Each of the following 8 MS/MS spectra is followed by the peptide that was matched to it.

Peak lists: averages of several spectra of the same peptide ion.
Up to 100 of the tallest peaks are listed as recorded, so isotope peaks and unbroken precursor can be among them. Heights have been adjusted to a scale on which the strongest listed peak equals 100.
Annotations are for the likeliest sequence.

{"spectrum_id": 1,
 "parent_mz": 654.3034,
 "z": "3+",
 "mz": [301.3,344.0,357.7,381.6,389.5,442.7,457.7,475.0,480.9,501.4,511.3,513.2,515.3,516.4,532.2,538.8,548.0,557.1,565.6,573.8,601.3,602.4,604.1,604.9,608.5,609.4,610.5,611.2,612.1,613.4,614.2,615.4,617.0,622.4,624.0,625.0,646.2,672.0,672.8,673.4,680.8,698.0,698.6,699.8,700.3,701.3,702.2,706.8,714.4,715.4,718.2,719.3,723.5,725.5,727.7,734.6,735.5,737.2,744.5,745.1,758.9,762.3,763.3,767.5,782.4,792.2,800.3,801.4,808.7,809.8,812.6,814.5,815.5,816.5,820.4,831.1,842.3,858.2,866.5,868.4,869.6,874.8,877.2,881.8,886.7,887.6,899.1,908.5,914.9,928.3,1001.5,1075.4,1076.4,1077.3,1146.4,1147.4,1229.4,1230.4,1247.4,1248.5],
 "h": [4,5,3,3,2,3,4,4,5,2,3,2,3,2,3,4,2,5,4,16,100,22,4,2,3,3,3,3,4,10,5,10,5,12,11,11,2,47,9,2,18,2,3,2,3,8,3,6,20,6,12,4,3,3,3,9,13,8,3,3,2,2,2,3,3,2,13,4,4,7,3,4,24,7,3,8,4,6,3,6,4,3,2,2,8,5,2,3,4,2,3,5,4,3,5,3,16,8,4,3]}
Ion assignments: y5 601.3, b13-H2O^2 672.0, y7 815.5, y5+i 602.4, y6 714.4, b13^2 680.8, b12-H2O 1229.4, b11^2 573.8, y14-H2O^2 800.3, y11^2 622.4, b7 718.2, b12^2 624.0, y11-H2O^2 613.4, b12-H2O^2 615.4, b12-H2O+i 1230.4, y8 or y16-H2O^2 886.7, y7+i 816.5, b10 1075.4, b11 1146.4, b4 344.0, b7+i 719.3, b10+i 1076.4, b12 1247.4, y9 1001.5, b6 532.2, b12+i 1248.5, b11+i 1147.4
Putative peptide: NGGDMGWLEDATIPDELK
Probability correct: 99%
Taxon: Escherichia coli

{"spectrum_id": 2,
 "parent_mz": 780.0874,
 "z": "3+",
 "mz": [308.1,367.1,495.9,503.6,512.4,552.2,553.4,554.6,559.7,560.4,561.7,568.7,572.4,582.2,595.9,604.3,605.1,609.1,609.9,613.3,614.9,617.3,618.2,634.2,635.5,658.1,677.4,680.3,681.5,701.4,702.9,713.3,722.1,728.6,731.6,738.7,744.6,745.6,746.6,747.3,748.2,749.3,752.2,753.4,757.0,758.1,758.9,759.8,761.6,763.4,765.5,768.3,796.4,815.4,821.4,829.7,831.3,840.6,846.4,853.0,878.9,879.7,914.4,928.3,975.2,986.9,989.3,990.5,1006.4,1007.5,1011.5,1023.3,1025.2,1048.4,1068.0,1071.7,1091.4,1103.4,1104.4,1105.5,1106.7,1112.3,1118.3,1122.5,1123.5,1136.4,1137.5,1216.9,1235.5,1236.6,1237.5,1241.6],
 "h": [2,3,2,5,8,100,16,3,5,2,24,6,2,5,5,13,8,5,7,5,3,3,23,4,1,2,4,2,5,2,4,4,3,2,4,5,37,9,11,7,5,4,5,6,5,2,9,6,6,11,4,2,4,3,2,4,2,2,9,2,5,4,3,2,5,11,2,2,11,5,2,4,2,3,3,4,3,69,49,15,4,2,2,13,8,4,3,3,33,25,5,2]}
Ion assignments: y10^2 552.2, y10 1103.4, y10+i 1104.4, b11 1235.5, b11+i 1236.6, b10^2 561.7, b11^2 618.2, b10 1122.5, y13^2 746.6, y9 1006.4, b18^2 986.9, b14-NH3^2 or b14-H2O^2 763.4, b8 846.4, b10+i 1123.5, b7 747.3, y9+i 1007.5, b16^2 878.9, y5 582.2, b6 634.2, y3 367.1, b19^2 1068.0, y15^2 853.0
Putative peptide: LHNGLVIVEM[+15.9949]LPPIDVSQYGK
Probability correct: 99%
Taxon: Escherichia coli

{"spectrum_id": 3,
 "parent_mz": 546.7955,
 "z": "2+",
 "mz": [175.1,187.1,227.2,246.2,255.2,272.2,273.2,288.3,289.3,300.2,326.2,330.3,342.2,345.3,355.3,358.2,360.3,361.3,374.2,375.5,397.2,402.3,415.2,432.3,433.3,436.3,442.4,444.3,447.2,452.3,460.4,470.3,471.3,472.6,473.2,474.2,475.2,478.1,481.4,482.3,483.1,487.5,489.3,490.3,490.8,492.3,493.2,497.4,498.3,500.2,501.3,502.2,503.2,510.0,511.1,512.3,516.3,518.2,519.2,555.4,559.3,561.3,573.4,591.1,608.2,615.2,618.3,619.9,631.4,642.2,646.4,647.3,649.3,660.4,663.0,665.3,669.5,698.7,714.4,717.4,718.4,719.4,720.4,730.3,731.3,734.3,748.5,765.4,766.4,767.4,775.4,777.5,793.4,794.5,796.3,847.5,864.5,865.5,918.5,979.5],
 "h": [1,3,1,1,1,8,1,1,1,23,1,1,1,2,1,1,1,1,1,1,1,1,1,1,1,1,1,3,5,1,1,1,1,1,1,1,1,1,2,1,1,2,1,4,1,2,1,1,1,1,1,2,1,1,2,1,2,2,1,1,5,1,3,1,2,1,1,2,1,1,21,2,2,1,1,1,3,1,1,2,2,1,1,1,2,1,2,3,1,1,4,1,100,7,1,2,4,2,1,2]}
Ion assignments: y7 793.4, b2 300.2, y6 646.4, a2 272.2, y7+i 794.5, y5 559.3, b3 447.2, y8^2 490.3, y7-H2O 775.4, y4 444.3, y8 979.5, y3 345.3, b7 847.5, b5 649.3, y6+i 647.3
Putative peptide: LWFSDVVAR
Probability correct: 99%
Taxon: Escherichia coli

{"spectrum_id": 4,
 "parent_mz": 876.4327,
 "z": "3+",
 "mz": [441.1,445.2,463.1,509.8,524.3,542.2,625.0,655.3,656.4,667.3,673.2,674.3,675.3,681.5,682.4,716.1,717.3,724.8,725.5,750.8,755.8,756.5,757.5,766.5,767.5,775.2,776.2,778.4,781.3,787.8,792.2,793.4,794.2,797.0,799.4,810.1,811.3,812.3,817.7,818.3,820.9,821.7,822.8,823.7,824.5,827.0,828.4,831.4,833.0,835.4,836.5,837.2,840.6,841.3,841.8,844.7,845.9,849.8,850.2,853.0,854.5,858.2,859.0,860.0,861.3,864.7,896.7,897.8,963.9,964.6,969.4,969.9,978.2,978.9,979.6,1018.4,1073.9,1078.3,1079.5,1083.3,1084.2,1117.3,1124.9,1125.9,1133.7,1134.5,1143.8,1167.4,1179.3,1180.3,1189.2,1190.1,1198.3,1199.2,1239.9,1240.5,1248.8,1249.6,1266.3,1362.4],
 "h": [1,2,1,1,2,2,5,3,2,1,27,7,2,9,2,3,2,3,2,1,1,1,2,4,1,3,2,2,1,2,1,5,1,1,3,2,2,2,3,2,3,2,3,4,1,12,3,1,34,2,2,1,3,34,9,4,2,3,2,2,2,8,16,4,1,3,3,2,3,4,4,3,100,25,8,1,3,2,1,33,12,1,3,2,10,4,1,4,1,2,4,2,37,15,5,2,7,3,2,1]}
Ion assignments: b18^2 978.2, b22^2 1198.3, b20^2 1083.3, b16-H2O^2 859.0, b23-H2O^3 827.0, b21^2 1133.7, b12^2 681.5, y9 964.6, b17^2 896.7, y7 836.5
Putative peptide: ISEETHHALTELSTNAGYPITETL
Probability correct: 90%
Taxon: Escherichia coli

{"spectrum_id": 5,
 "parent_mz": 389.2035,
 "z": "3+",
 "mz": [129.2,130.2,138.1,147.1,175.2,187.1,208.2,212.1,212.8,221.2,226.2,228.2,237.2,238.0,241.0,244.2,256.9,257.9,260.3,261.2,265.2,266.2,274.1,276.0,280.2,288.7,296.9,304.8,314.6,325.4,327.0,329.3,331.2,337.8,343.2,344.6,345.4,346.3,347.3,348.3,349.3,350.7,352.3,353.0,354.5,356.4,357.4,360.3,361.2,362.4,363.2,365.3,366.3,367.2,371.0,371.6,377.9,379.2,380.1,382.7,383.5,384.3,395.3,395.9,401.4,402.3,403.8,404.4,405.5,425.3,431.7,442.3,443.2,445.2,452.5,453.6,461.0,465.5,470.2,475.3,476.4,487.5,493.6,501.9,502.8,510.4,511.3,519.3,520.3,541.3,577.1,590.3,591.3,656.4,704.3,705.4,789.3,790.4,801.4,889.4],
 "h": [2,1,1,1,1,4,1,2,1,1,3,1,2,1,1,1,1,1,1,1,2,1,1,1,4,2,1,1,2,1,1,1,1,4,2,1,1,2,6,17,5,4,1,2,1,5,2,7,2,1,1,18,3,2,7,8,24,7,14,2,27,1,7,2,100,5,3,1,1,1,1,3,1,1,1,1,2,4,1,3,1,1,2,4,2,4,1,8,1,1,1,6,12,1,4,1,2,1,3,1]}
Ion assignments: y7^2 401.4, parent-H2O^3 383.5, b3 365.3, b3-NH3 348.3, y9^2 519.3, y3 360.3, y5 590.3, b3-H2O 347.3, y6 704.3, b3+i 366.3, y4 475.3, b7^2 403.8, y7 801.4, y3+i 361.2, b5^2 288.7, y6+i 705.4, y4+i 476.4
Putative peptide: KVHPNDDVNK
Probability correct: 99%
Taxon: Escherichia coli

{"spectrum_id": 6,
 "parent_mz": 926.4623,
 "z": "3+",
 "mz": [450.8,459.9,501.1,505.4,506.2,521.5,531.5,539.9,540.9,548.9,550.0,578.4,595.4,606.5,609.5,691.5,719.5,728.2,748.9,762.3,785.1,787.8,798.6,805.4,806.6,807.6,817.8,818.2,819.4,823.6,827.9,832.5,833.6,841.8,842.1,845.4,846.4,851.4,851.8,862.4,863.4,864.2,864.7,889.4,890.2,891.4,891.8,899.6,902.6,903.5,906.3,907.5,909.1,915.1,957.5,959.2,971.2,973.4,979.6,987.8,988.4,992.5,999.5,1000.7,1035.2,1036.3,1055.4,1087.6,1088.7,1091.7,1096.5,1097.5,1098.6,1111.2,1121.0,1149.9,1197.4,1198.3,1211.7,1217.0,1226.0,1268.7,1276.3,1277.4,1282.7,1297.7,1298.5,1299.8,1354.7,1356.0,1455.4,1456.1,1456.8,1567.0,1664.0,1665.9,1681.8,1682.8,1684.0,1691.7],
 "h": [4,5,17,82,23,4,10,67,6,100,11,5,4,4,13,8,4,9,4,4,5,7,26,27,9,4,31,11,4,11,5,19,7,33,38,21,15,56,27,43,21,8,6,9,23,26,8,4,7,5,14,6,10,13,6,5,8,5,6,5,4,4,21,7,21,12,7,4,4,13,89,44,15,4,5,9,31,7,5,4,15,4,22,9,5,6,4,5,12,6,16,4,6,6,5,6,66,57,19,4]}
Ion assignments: y10^2 548.9, y10 1096.5, b18 1681.8, b18+i 1682.8, y26^3 851.4, y10+i 1097.5, y8 862.4, b18^2 841.8, y15^2 or y25^3 817.8, y24^2 1197.4, y7 805.4, y24^3 798.6, b19^2 890.2, y26^2 1276.3, y8+i 863.4, y9 999.5, y20^2 1035.2, b18-H2O^2 832.5, y25^2 1226.0, y21^2 1091.7, y7+i 806.6, y21^3 728.2, y18^2 971.2, y17^2 902.6, b17 1567.0, y12 1282.7, b7-H2O 578.4, b12 1087.6
Putative peptide: LLTGPGGLAGHIGHTLADPHGPVC[+57.0215]GC[+57.0215]GR
Probability correct: 99%
Taxon: Escherichia coli

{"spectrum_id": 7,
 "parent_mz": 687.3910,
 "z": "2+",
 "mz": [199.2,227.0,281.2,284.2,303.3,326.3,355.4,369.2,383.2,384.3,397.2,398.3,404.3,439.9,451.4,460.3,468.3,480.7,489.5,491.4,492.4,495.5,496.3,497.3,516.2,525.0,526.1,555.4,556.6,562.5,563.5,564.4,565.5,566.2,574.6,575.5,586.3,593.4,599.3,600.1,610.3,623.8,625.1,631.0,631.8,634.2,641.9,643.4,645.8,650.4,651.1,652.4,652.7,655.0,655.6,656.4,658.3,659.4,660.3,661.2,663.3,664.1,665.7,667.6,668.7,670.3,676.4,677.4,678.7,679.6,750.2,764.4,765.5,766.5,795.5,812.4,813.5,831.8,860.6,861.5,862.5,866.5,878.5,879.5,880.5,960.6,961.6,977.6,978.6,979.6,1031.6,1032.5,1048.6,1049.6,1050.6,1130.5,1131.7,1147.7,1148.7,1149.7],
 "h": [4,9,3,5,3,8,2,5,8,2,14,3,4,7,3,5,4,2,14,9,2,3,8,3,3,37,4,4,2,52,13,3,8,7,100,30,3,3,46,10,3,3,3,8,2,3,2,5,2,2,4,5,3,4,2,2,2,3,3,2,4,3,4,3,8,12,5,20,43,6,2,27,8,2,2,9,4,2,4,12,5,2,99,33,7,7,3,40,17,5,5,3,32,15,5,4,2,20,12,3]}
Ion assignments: y11^2 574.6, y8 878.5, y5 562.5, parent-H2O^2 678.7, y9 977.6, y10^2 525.0, y8+i 879.5, y10 1048.6, y7 764.4, y11 1147.7, y6 677.4, y9+i 978.6, y10+i 1049.6, b4 397.2, y9^2 489.5, y5+i 563.5, y8-NH3 861.5, y11+i 1148.7, b8 812.4, y4 491.4, y11-H2O^2 565.5, y12^2 631.0, y7+i 765.5, b3 326.3, y10-NH3 1031.6, y8-NH3+i 862.5, y3 404.3, a2 199.2, b8+i 813.5, b4+i 398.3, y6-H2O 659.4, y10-NH3+i 1032.5, y2 303.3, b6-NH3 593.4, b8-NH3 795.5, y4+i 492.4, b9-NH3 866.5
Putative peptide: LIVAVNSDASTKR
Probability correct: 99%
Taxon: Escherichia coli

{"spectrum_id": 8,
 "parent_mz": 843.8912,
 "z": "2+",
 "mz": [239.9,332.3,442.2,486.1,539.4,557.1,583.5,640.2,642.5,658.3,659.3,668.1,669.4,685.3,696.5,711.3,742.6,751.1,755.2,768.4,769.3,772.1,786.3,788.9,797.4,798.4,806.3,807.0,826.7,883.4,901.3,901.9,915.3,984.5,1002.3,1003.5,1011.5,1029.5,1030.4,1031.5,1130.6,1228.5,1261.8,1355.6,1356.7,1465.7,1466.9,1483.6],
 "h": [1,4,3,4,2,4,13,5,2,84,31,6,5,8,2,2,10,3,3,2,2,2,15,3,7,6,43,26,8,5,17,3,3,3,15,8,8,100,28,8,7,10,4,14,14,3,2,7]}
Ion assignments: b10 1029.5, y6 658.3, y6+i 659.3, b10+i 1030.4, b9 901.3, y7 786.3, y9 1002.3, b13 1355.6, b13+i 1356.7, b7 685.3, b10-H2O 1011.5, b14 1483.6, y10 1130.6, b7-NH3 668.1, b9-H2O 883.4, y6-H2O 640.2, y3 332.3, b6 557.1, y4-H2O 442.2, b14-H2O 1465.7, y8 915.3, b8-NH3 755.2, y9-H2O 984.5, y7-H2O 768.4, b6-H2O 539.4
Putative peptide: LGPSAMQSEQPTQQQG
Probability correct: 99%
Taxon: Escherichia coli

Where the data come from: Species sampled: Escherichia coli. Fragmentation by CID. Fragment tolerance: 0.5 m/z.